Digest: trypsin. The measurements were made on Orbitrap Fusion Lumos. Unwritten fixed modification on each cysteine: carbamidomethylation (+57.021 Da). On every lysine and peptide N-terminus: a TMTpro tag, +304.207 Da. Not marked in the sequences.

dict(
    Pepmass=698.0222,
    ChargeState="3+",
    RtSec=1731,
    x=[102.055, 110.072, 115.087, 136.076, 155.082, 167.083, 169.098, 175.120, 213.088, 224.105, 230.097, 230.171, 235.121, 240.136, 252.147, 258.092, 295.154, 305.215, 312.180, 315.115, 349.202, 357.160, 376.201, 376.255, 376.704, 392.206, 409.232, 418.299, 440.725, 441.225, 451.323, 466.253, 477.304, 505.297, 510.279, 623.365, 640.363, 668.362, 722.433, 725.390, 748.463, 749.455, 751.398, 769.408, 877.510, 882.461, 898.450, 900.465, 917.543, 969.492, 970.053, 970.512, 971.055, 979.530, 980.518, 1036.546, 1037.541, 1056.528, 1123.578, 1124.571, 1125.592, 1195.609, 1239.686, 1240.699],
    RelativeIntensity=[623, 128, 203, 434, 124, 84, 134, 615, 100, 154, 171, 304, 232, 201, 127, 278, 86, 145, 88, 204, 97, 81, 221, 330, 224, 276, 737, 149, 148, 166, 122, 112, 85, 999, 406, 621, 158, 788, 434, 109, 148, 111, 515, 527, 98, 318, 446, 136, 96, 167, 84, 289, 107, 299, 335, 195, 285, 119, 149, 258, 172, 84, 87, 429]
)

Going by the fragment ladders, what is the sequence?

The precursor ion (m/z 698.0222, charge 3+) has a neutral mass of 2091.045 Da.

y ladder (C-terminus first), start = water + proton (19.018):
y1 175.120: +156.102 = R
y2 312.180: +137.060 = H
y3 409.232: +97.052 = P
y4 510.279: +101.047 = T
y5 623.365: +113.086 = L/I
y6 722.433: +99.068 = V
y7 882.461: +160.028 = C(+57.02)
y8 979.530: +97.069 = P
y9 1036.546: +57.016 = G
y10 1123.578: +87.032 = S
From the final y ion to the full peptide (MH+): 968.47 = an unresolved gap

b series, read from the N-terminus, beginning at a proton (1.007):
b1 376.255: +375.248 = A with the terminal +304.21
b2 505.297: +129.042 = E
b3 668.362: +163.065 = Y
b4 769.408: +101.046 = T
b5 898.450: +129.042 = E
b6 969.492: +71.042 = A
b7 1056.528: +87.036 = S

The matched peptide is AEYTEASGPCVLTPHR, calculated mass 2091.038 Da. Note that the steps do not separate L from I.

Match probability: 0.99
Peak assignments:
mz,ion
102.055,imm E
110.072,imm H
136.076,imm Y
155.082,internal GP
175.120,y1
230.097,internal PC-CO
235.121,internal PH
258.092,internal PC
295.154,y2-NH3
305.215,intact tag
312.180,y2
315.115,internal GPC
357.160,internal PCV
376.255,b1
392.206,y3-NH3
409.232,y3
477.304,a2
505.297,b2
510.279,y4
623.365,y5
640.363,a3
668.362,b3
722.433,y6
751.398,b4-H2O
769.408,b4
882.461,y7
898.450,b5
969.492,b6
979.530,y8
1036.546,y9
1056.528,b7
1123.578,y10